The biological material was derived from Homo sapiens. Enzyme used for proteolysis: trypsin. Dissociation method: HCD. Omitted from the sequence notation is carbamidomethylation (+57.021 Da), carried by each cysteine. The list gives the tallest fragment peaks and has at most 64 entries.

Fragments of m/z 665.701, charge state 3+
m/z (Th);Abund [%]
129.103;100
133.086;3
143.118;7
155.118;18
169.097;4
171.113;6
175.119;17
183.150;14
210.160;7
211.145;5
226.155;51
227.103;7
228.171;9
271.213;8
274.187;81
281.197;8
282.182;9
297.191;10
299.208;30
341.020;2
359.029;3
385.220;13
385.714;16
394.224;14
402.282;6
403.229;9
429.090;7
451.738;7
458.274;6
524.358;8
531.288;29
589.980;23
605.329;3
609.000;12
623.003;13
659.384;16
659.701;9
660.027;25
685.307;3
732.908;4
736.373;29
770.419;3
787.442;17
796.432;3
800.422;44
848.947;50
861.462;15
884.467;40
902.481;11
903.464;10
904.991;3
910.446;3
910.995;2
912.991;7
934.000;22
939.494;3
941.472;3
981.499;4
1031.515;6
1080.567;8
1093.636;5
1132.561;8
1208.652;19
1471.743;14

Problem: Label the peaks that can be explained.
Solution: 175.119 y1 +R; 274.187 y2 +V; 403.229 y3 +E; 531.288 y4 +Q; 659.384 y5 +K; 787.442 y6 +Q; 394.224 y6^2+; 451.738 y7^2+ +D; 1031.515 y8 +E; 1132.561 y9 +T; 1471.743 y12 +PEL; 736.373 y12^2+; 800.422 y13^2+ +K; 848.947 y14^2+ +P; 884.467 y15^2+ +A; 589.980 y15^3+; 934.000 y16^2+ +V; 623.003 y16^3+; 228.171 b2 +KV; 299.208 b3 +A; 524.358 b5 +PK; 1208.652 b11; 732.908 b13^2+ +QK; 861.462 b15^2+ +QE; 910.995 b16^2+ +V; 385.220 y3-H2O; 770.419 y6-NH3; 385.714 y6-NH3^2+; 210.160 b2-H2O; 211.145 b2-NH3; 281.197 b3-H2O; 282.182 b3-NH3; 271.213 a3; 659.701 precursor-H2O^3+; 660.027 precursor-NH3^3+; 143.118 internal-VA-CO; 169.097 internal-AP; 171.113 internal-VA; 226.155 internal-PK; 227.103 internal-PE; 297.191 internal-APK; 685.307 internal-PELTED

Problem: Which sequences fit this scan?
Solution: KVAPKPELTEDQKQEVR
Chance of being right: 0.99